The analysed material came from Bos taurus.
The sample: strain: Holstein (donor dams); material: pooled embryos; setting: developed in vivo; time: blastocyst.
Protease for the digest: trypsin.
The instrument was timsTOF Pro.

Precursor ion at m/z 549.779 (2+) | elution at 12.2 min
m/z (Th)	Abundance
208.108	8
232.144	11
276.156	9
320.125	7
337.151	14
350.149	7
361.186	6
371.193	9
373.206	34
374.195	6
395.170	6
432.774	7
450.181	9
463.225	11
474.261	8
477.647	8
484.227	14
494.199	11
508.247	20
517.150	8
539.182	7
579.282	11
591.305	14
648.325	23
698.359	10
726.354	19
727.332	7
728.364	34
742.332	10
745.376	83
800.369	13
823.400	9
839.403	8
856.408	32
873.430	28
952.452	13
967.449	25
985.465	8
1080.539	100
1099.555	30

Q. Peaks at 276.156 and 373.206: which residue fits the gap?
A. With a residue mass of 97.053, proline (P) matches the gap of 97.050.

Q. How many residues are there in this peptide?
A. The peptide is 9 residues long.

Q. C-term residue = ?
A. Lysine, written K.

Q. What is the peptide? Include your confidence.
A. {"LQEHAFPEK": "very strong"}

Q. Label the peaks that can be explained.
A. 276.156 y2; 371.193 b3; 373.206 y3; 484.227 y8-18^2; 508.247 b4; 579.282 b5; 591.305 y5; 698.359 a6; 726.354 b6; 728.364 y6; 823.400 b7; 839.403 y7-18; 952.452 b8; 967.449 y8-18; 985.465 y8

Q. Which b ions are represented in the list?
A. b3, b4, b5, b6, b7 and b8.

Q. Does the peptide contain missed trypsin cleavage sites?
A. None.

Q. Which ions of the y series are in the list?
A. y2, y3, y5, y6 and y8.